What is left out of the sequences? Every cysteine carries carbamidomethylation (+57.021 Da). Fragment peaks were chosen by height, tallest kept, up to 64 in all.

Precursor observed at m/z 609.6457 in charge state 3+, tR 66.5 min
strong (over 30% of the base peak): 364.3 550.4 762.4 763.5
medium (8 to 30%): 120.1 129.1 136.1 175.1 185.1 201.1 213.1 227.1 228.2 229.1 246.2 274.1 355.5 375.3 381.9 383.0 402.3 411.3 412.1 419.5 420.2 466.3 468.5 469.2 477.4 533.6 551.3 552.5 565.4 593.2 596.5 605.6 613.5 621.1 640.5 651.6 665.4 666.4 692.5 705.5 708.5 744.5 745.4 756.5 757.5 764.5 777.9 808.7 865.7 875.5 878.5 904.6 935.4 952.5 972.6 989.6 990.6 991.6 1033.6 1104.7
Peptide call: CIKPNPQNLPDLFDR, 0.99
Chemical formula: C80H127N23O24S; Explained intensity: 42%; Protein match: Myosin F (TGME49_278870, A0A125YRU2); Species: Toxoplasma gondii; Neutral mass: 1825.915 Da; Order taken from the database: C1-I2, P4-N5, P6-Q7, L12-D14
Peak annotations: 175.1 y1, 550.4 y4, 665.4 y5, 762.4 y6, 381.9 y6 2+, 875.5 y7, 989.6 y8, 274.1 b2, 402.3 b3, 613.5 b5, 952.5 b8, 533.6 b9 2+, 745.4 y6-NH3, 972.6 y8-NH3, 692.5 b6-H2O, 246.2 a2, 420.2 y3-NH3 or b7 2+, 120.1 immonium F, 763.5 y6 isotope

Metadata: The sample was obtained from Toxoplasma gondii. The digest was prepared with trypsin. Instrument | Orbitrap Eclipse. Fragment m/z values are accurate only to about 0.5.